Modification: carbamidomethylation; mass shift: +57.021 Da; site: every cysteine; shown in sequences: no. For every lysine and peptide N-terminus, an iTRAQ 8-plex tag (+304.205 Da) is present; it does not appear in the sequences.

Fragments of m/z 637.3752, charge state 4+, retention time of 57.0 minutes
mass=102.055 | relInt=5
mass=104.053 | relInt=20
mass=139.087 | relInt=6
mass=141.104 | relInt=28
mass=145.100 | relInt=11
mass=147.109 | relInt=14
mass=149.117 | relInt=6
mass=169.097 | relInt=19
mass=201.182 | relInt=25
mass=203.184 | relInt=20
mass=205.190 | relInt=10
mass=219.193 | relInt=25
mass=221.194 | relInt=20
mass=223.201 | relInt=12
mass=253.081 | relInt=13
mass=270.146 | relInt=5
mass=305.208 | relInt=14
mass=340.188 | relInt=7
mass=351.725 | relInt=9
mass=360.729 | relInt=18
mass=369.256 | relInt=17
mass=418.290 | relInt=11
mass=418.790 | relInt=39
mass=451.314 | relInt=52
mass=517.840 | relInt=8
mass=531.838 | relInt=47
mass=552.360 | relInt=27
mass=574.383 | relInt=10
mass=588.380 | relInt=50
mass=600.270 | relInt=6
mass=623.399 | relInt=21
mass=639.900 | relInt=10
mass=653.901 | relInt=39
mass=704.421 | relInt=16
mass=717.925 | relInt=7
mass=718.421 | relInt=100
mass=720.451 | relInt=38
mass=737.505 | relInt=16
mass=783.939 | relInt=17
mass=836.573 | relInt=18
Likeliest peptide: KVPELMEMFLPATK
Posterior probability: 0.99
Explained intensity: 68% | Precursor neutral mass: 2545.472 Da | Stretches of unproven order: P3-E4, F9-L10
Identified fragments:
mass=102.055 | relInt=5 | id=immonium E
mass=104.053 | relInt=20 | id=immonium M
mass=139.087 | relInt=6 | id=none
mass=141.104 | relInt=28 | id=none
mass=145.100 | relInt=11 | id=none
mass=147.109 | relInt=14 | id=none
mass=149.117 | relInt=6 | id=none
mass=169.097 | relInt=19 | id=PA internal
mass=201.182 | relInt=25 | id=none
mass=203.184 | relInt=20 | id=none
mass=205.190 | relInt=10 | id=none
mass=219.193 | relInt=25 | id=none
mass=221.194 | relInt=20 | id=none
mass=223.201 | relInt=12 | id=none
mass=253.081 | relInt=13 | id=none
mass=270.146 | relInt=5 | id=none
mass=305.208 | relInt=14 | id=intact tag
mass=340.188 | relInt=7 | id=none
mass=351.725 | relInt=9 | id=y4-H2O²⁺
mass=360.729 | relInt=18 | id=y4²⁺
mass=369.256 | relInt=17 | id=b1²⁺
mass=418.290 | relInt=11 | id=none
mass=418.790 | relInt=39 | id=b2²⁺
mass=451.314 | relInt=52 | id=y1
mass=517.840 | relInt=8 | id=none
mass=531.838 | relInt=47 | id=b4²⁺
mass=552.360 | relInt=27 | id=y2
mass=574.383 | relInt=10 | id=none
mass=588.380 | relInt=50 | id=b5²⁺
mass=600.270 | relInt=6 | id=none
mass=623.399 | relInt=21 | id=y3
mass=639.900 | relInt=10 | id=none
mass=653.901 | relInt=39 | id=b6²⁺
mass=704.421 | relInt=16 | id=none
mass=717.925 | relInt=7 | id=none
mass=718.421 | relInt=100 | id=b7²⁺
mass=720.451 | relInt=38 | id=y4
mass=737.505 | relInt=16 | id=b1
mass=783.939 | relInt=17 | id=b8²⁺
mass=836.573 | relInt=18 | id=b2

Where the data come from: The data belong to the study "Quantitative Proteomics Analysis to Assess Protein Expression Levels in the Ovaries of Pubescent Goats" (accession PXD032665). Taxonomy: Capra hircus. Sample details: strain: Anhui white goat; material: ovary; itraq mix: prepubertal and pubertal ovaries. The enzyme used for digestion was trypsin. MS/MS acquired on Q Exactive HF.